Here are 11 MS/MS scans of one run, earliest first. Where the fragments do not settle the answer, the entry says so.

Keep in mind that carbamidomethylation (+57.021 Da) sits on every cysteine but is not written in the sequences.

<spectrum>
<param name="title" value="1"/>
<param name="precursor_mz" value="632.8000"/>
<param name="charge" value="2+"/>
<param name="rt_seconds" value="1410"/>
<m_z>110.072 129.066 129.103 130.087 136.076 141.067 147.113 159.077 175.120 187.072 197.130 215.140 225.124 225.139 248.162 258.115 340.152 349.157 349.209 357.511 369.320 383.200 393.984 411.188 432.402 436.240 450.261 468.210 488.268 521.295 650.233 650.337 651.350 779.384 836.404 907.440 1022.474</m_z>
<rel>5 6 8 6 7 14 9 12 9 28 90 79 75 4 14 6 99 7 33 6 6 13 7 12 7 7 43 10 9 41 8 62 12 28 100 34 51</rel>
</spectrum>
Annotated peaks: y8 (836.404), b3-H2O (340.152), a2 (215.140), b2-H2O (225.124), y6 (650.337), y10 (1022.474), y4 (450.261), y5 (521.295), y9 (907.440), y3 (349.209), internal-DA (187.072), y7 (779.384), y2 (248.162), b4-H2O (411.188), internal-DA-CO (159.077), b5-H2O (468.210), y1 (147.113), y1-H2O (129.103), internal-AG (129.066), y1-NH3 (130.087)
Likeliest peptide: Q[Deamidated]LDAGEEATTTK - near certain
Monoisotopic mass: 1263.5830 Da; Error: +1.9 ppm

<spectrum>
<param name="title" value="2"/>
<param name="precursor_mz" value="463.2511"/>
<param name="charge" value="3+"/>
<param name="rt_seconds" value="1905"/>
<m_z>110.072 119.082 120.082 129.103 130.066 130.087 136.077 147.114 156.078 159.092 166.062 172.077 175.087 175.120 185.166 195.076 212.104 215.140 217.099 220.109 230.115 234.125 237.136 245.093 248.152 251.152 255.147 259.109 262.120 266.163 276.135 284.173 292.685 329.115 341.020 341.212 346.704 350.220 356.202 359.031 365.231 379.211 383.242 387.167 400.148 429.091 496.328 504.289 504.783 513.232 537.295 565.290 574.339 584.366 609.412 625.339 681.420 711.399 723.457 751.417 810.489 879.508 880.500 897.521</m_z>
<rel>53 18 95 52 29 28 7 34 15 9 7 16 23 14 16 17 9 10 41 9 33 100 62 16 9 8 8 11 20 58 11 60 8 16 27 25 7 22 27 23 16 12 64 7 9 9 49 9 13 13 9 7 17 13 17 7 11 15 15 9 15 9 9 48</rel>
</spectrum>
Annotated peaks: a2 (234.125), Imm-F (120.082), y3 (383.242), internal-VH (237.136), y2 (284.173), y2-H2O (266.163), Imm-H (110.072), y1-H2O (129.103), y4 (496.328), y8 (897.521), y1 (147.114), internal-TQ (230.115), y1-NH3 (130.087), internal-IVH (350.220), b2 (262.120), y5 (609.412), b2-NH3 (245.093), y3-H2O (365.231), y7 (810.489), y6 (723.457), y9-NH3²⁺ (504.783), internal-TQ-H2O (212.104), y9-H2O²⁺ (504.289), y8-H2O (879.508), y8-NH3 (880.500)
Likeliest peptide: NFTQSSNLIVHK - near certain
Monoisotopic mass: 1386.7256 Da; Error: +4.3 ppm

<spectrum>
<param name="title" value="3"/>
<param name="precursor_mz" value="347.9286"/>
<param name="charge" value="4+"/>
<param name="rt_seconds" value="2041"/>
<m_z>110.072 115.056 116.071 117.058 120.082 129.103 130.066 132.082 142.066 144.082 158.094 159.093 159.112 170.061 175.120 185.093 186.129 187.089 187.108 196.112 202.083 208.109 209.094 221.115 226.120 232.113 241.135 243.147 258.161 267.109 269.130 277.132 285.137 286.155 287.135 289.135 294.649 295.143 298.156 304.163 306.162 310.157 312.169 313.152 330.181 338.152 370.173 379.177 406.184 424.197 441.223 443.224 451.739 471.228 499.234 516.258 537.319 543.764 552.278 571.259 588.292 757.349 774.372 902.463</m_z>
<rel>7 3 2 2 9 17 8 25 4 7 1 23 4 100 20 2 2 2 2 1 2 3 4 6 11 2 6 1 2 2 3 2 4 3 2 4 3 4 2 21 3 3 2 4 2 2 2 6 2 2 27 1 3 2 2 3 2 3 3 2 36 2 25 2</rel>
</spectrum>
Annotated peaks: y4 (588.292), y3 (441.223), y5 (774.372), Imm-W (159.093), y2 (304.163), y1 (175.120), Imm-F (120.082), Imm-H (110.072), y3²⁺ (221.115), y5-NH3²⁺ (379.177), internal-FH (285.137), internal-VS-CO (159.112), y8-NH3²⁺ (543.764), y4²⁺ (294.649), y6²⁺ (451.739), b2 (286.155), internal-SNKW (516.258), y8²⁺ (552.278), y6 (902.463), y5-NH3 (757.349), y2-NH3 (287.135), a2 (258.161), internal-HE (267.109), internal-SN (202.083), y3-NH3 (424.197), internal-SNK (330.181), internal-SNK-H2O (312.169), internal-VS (187.108), internal-NK (243.147), y6-NH3²⁺ (443.224), y1-NH3 (158.094)
Likeliest peptide: WVSNKWFHER - near certain
Monoisotopic mass: 1387.6786 Da; Error: +4.8 ppm

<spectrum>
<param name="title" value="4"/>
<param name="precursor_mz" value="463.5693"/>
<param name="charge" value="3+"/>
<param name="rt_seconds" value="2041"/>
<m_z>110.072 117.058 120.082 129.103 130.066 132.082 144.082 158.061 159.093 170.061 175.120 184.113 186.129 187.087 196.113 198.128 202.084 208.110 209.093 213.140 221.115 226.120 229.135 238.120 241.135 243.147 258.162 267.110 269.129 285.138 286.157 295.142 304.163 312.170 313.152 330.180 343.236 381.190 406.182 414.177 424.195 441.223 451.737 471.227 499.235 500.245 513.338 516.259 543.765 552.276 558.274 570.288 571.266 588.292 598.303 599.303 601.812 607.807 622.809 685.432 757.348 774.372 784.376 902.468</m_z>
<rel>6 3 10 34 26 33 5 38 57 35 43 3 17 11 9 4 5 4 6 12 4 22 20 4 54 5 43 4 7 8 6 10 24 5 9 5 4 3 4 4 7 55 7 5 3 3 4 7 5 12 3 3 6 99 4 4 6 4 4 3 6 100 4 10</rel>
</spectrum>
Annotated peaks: y5 (774.372), y4 (588.292), Imm-W (159.093), y3 (441.223), a2 (258.162), y1 (175.120), y2 (304.163), y8²⁺ (552.276), y6 (902.468), Imm-F (120.082), internal-FH (285.138), internal-SNKW (516.259), y3-NH3 (424.195), y6²⁺ (451.737), Imm-H (110.072), b2 (286.157), y5-NH3 (757.348), y4-NH3 (571.266), y9²⁺ (601.812), y8-NH3²⁺ (543.765), internal-SNK-H2O (312.170), internal-NK (243.147), internal-SN (202.084), internal-SNK (330.180), internal-HE (267.110), y3²⁺ (221.115), b6-NH3 (784.376), internal-FHE (414.177), b5-NH3 (598.303), y7-NH3²⁺ (500.245)
Likeliest peptide: WVSNKWFHER - near certain
Monoisotopic mass: 1387.6786 Da; Error: +5.4 ppm

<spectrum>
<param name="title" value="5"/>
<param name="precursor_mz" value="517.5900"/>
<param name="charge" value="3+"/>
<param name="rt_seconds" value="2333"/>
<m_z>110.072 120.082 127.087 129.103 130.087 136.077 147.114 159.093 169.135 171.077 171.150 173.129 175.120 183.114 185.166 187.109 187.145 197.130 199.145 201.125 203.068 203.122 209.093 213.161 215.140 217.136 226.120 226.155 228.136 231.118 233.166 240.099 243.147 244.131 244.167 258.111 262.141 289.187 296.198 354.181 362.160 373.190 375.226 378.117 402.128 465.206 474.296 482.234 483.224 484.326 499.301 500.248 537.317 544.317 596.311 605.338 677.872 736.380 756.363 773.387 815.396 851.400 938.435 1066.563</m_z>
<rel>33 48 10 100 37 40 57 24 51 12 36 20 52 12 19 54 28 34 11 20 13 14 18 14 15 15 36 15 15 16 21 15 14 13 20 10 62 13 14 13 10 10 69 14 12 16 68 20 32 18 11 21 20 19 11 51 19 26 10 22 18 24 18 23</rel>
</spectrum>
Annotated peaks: y1-H2O (129.103), y3 (375.226), y4 (474.296), y2 (262.141), y1 (147.114), y5 (605.338), y1-NH3 (130.087), b2-NH3 (226.120), b4-NH3 (483.224), y6 (736.380), y7 (851.400), b4 (500.248), b4-H2O (482.234), y8 (938.435), b7 (815.396), b8-NH3²⁺ (465.206), b2 (243.147), internal-DMM (378.117), y2-H2O (244.131), b3-H2O (354.181), b5-NH3 (596.311), internal-MMV (362.160)
Likeliest peptide: NKEQLSDMMVLDK - near certain
Monoisotopic mass: 1549.7480 Da; Error: +0.1 ppm

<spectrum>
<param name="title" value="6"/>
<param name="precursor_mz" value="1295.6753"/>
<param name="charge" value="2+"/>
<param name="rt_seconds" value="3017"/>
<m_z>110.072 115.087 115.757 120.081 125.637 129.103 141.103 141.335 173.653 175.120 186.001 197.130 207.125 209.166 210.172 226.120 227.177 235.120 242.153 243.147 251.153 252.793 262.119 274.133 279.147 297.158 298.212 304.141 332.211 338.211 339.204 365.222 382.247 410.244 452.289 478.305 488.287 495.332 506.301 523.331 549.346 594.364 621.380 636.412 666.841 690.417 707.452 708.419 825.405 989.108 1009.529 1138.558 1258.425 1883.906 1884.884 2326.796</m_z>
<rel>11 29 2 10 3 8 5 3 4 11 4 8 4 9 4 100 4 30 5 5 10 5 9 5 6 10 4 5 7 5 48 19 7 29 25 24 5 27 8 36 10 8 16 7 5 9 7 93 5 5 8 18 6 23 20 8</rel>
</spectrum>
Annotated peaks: y6 (708.419), internal-PQL (339.204), b5 (523.331), b4 (410.244), a5 (495.332), internal-PQLL (452.289), y15 (1883.906), y9 (1138.558), y5 (621.380), Imm-H (110.072), y1 (175.120), b3 (297.158), Imm-F (120.081), b7-NH3 (690.417), b5-NH3 (506.301), y8 (1009.529), b7 (707.452), b6 (636.412), a4 (382.247), b3-H2O (279.147), a2 (141.103), internal-LIA (298.212)
Likeliest peptide: APQLLIAPFKEEDEWDSPHIVR - very likely
Monoisotopic mass: 2589.3227 Da; Error: +5.1 ppm

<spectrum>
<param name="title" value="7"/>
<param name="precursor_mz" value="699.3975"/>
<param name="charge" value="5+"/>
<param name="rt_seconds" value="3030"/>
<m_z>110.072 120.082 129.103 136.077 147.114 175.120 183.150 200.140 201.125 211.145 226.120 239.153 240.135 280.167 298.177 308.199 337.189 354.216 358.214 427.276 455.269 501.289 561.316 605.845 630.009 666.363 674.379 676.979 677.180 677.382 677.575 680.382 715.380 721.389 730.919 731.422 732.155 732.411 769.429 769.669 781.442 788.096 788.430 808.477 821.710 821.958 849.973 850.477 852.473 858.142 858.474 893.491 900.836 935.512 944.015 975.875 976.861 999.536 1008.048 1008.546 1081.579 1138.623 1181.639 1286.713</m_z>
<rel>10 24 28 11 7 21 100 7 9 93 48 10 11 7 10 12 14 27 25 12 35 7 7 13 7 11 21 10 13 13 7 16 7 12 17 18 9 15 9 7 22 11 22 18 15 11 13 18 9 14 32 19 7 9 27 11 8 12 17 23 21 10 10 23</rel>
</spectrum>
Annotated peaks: a2 (183.150), b2 (211.145), internal-PQ (226.120), internal-PPLF (455.269), y22³⁺ iso1 (858.474), y16²⁺ (944.015), internal-PQK (354.216), internal-PLF (358.214), Imm-F (120.082), y22²⁺ (1286.713), y17²⁺ iso1 (1008.546), y20³⁺ iso1 (788.430), y13²⁺ (781.442), y18²⁺ (1081.579), y1 (175.120), y11²⁺ (674.379), y15²⁺ (893.491), y12²⁺ iso1 (731.422), y14²⁺ iso1 (850.477), y17²⁺ (1008.048), y12²⁺ (730.919), internal-PPLFPQ (680.382), y22³⁺ (858.142), y10²⁺ (605.845), y14²⁺ (849.973), y18³⁺ (721.389), b3 (308.199), y17-NH3²⁺ (999.536), y20³⁺ (788.096), y25³⁺ (975.875), internal-PLS (298.177), Imm-H (110.072), y20²⁺ (1181.639), internal-LS (201.125), internal-FPQK (501.289), internal-PLS-H2O (280.167), y23³⁺ (900.836)
Likeliest peptide: IPPLFPQKPLSLFQTSHTLHLSHLNRFPAR - near certain
Monoisotopic mass: 3491.9306 Da; Error: +5.9 ppm

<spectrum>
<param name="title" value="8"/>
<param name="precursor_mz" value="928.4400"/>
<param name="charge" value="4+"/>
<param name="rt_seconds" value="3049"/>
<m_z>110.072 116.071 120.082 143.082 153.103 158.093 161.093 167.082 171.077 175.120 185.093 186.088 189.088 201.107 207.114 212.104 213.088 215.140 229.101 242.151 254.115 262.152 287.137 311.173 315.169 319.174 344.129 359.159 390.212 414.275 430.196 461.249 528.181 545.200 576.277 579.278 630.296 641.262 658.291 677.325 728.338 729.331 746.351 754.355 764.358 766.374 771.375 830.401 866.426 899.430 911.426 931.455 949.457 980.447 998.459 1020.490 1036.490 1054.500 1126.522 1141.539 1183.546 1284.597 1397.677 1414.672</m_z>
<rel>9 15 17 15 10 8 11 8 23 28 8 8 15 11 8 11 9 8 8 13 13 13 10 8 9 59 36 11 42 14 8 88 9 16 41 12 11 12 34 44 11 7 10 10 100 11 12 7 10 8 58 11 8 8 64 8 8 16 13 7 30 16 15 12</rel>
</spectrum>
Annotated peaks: y8 (764.358), y5 (461.249), y10 (998.459), y3 (319.174), y9 (911.426), y7 (677.325), y4 (390.212), y6 (576.277), internal-PMD (344.129), y12 (1183.546), y1 (175.120), b2-H2O (171.077), Imm-F (120.082), y13 (1284.597), b10 (1054.500), b2 (189.088), internal-AA (143.082), y14 (1397.677), y2 (262.152), y11 (1126.522), internal-IQ (242.151), internal-PNVHM (579.278), b14 (1414.672), internal-PN (212.104), a2 (161.093), internal-PM-CO (201.107), b4-H2O (359.159), y8-H2O (746.351), internal-TGQ (287.137), Imm-H (110.072), y10-H2O (980.447), y1-NH3 (158.093), b10-H2O (1036.490), internal-PM (229.101), internal-LT (215.140), internal-GQ (186.088), internal-PNV (311.173), b11 (1141.539)
Likeliest peptide: STSTPNVHMVSTTAPMDSN[Deamidated]LIQLTGQSFSTDAAGSR - toss-up; or STSTPNVHMVSTTAPMDSNLIQ[Deamidated]LTGQSFSTDAAGSR - long shot; or STSTPNVHMVSTTAPMDSNLIQLTGQSFSTDAAGSR as its M+1 isotope - long shot

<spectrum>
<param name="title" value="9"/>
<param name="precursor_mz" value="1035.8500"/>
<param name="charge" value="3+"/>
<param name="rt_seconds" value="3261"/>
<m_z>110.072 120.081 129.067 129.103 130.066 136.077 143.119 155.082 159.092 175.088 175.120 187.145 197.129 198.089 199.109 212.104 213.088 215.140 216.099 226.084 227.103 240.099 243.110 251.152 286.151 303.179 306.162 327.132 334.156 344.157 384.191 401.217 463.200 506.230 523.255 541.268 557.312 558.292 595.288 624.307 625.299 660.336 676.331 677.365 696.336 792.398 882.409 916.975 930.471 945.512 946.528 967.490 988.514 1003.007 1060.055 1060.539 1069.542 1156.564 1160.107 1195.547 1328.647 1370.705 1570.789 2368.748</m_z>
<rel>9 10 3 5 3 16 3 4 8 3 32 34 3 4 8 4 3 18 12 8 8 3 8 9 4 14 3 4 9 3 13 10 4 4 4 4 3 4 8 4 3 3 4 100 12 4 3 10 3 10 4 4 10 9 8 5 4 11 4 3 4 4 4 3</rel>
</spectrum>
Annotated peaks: y5 (677.365), a2 (187.145), y1 (175.120), b2 (215.140), Imm-Y (136.077), y3-NH3 (384.191), internal-TN (216.099), y15²⁺ (916.975), y8 (988.514), y3 (401.217), y17²⁺ (1003.007), internal-PE (227.103), internal-NQ (243.110), internal-TP (199.109), y6 (792.398), b5 (558.292), y16²⁺ (967.490), internal-TN-H2O (198.089), y2-H2O (286.151), b5-NH3 (541.268), y5-NH3 (660.336), internal-TNQ (344.157), b2-H2O (197.129)
Likeliest peptide: TLTNQTEAELATPEGIYERPVDYLPER - very likely
Monoisotopic mass: 3104.5302 Da; Error: -0.7 ppm

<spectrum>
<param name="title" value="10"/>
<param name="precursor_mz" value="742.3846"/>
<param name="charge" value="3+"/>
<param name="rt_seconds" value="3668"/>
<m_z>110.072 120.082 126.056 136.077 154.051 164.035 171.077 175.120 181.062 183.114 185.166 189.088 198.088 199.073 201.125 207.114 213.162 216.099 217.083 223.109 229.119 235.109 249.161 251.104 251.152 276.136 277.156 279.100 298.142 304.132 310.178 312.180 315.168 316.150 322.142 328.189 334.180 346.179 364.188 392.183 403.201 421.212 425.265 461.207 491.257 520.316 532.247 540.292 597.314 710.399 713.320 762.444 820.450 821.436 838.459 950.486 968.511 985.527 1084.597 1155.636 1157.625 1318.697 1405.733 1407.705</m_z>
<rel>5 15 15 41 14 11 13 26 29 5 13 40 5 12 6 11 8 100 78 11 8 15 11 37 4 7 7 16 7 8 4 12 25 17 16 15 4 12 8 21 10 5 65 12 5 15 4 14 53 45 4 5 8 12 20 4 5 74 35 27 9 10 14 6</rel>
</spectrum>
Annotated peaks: b2 (216.099), y8 (985.527), y3 (425.265), y5 (597.314), y6 (710.399), Imm-Y (136.077), internal-SY (251.104), y9 (1084.597), y10 (1155.636), y1 (175.120), b3 (315.168), internal-LDY (392.183), y7 (838.459), internal-SYA (322.142), internal-DY (279.100), internal-VLD (328.189), Imm-F (120.082), internal-YA (235.109), y12 (1405.733), y4 (540.292), internal-VL-CO (185.166), b2-NH3 (199.073), y7-NH3 (821.436), y2 (312.180), internal-YLS-H2O (346.179), internal-YA-CO (207.114), internal-YL-CO (249.161), internal-SY-CO (223.109), y11 (1318.697), y7-H2O (820.450), internal-VL (213.162), internal-LD (229.119), internal-SYA-H2O (304.132), internal-YLS (364.188), internal-YL (277.156), internal-FQ (276.136), b3-NH3 (298.142), internal-LS (201.125), b2-H2O (198.088), Imm-H (110.072), internal-SYAV (421.212), internal-LS-H2O (183.114), internal-VLDY (491.257), internal-LH (251.152), internal-YAV (334.180)
Likeliest peptide: SQVLDYLSYAVFQLGDLHR as its M+1 isotope - very likely; or SQ[Deamidated]VLDYLSYAVFQLGDLHR - long shot
Monoisotopic mass: 2223.1324 Da

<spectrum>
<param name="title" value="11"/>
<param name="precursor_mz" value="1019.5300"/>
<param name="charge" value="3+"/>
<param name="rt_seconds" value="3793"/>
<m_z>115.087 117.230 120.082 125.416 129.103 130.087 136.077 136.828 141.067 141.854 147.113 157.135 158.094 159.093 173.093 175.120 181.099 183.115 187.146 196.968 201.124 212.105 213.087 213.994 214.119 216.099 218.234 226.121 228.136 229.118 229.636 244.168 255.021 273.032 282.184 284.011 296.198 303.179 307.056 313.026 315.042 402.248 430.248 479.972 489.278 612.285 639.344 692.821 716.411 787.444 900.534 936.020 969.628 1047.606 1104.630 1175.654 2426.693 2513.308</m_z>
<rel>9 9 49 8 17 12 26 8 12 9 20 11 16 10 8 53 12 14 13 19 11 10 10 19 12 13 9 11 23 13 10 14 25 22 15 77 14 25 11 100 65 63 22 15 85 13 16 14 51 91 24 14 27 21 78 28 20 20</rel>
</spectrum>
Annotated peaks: y7 (787.444), y4 (489.278), y10 (1104.630), y3 (402.248), y1 (175.120), y6 (716.411), Imm-F (120.082), y11 (1175.654), y2 (303.179), y8 (900.534), b2 (228.136), y9 (1047.606), internal-PALEDL (639.344), y1-NH3 (158.094), internal-PAL (282.184), internal-LS-H2O (183.115), b5-H2O (612.285), internal-DL (229.118), internal-NT (216.099), internal-LS (201.124), Imm-W (159.093)
Likeliest peptide: LNTDWPALEDLVLQDSAAGFIANLSVQR - very likely
Monoisotopic mass: 3055.5615 Da; Error: +2.2 ppm

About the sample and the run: The material is from Homo sapiens. Proteins were subjected to digestion with trypsin. Peptide fragmentation: HCD.